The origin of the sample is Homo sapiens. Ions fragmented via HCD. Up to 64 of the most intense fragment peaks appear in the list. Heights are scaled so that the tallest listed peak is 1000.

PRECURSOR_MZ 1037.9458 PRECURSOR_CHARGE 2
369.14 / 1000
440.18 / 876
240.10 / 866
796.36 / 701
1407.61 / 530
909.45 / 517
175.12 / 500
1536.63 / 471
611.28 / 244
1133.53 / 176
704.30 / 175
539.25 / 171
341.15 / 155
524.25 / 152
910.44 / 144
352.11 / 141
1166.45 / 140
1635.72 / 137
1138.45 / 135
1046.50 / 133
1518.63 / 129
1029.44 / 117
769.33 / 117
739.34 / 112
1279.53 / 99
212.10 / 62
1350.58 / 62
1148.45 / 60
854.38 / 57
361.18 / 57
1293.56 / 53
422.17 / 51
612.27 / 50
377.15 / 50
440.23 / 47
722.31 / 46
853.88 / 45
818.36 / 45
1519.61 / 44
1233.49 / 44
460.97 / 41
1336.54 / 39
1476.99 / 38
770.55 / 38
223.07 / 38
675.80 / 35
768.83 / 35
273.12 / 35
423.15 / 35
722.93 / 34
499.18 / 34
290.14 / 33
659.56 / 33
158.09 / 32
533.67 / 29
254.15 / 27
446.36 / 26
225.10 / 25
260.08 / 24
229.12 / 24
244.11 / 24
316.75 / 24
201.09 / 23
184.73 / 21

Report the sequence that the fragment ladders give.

Precursor neutral mass is 2073.877 Da (m/z 1037.9458, charge state 2+).

The y-ion series, read from the C-terminus, with a start of 19.018 (water plus a proton):
y1 175.12: +156.10 = R
y2 290.14: +115.02 = D
y3 361.18: +71.04 = A
y4 524.25: +163.07 = Y
y5 611.28: +87.03 = S
y6 739.34: +128.06 = Q
y7 796.36: +57.02 = G
y8 909.45: +113.09 = L/I
y9 1046.50: +137.05 = H
y10 1133.53: +87.03 = S
y11 1293.56: +160.03 = C(+57.02)
y12 1350.58: +57.02 = G
y13 1407.61: +57.03 = G
y14 1536.63: +129.02 = E
y15 1635.72: +99.09 = V
What is left from the last y ion to MH+: 439.16 = a gap (residues unknown)

b series, read from the N-terminus, beginning at a proton (1.007):
b? 240.10: +239.09 = a gap (residues unknown)
b? 369.14: +129.04 = E
b? 440.18: +71.04 = A
b? 539.25: +99.07 = V
b? 1166.45: +627.20 = a gap (residues unknown)
b? 1279.53: +113.08 = L/I
b? 1336.54: +57.01 = G

The steps fix <gap 239.09>EAVEGGC(+57.02)SHLGQSYADR, where a mass stands for residues that they leave open. I and L are not distinguished.

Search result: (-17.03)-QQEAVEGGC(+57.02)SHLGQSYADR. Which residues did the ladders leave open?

239.09 Da is (-17.03)-QQ, whose residues add up to 239.091.
The whole peptide comes to 2073.881 Da, against 2073.877 measured.

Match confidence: 99%
Assigned peaks:
158.09	y1-NH3
175.12	y1
201.09	EA internal
212.10	a2
223.07	b2-NH3
225.10	SH internal
229.12	VE internal
240.10	b2
273.12	y2-NH3
290.14	y2
341.15	a3
352.11	b3-NH3
361.18	y3
369.14	b3
422.17	b4-H2O
423.15	b4-NH3
440.18	b4
524.25	y4
539.25	b5
611.28	y5
675.80	y12 2+
704.30	y13 2+
722.31	y6-NH3
739.34	y6
768.83	y14 2+
796.36	y7
818.36	y15 2+
853.88	y16 2+
854.38	y16 2+ 13C
909.45	y8
1029.44	precursor-NH3 2+
1046.50	y9
1133.53	y10
1138.45	a11
1148.45	b11-H2O
1166.45	b11
1279.53	b12
1293.56	y11
1336.54	b13
1350.58	y12
1407.61	y13
1518.63	y14-H2O
1519.61	y14-NH3
1536.63	y14
1635.72	y15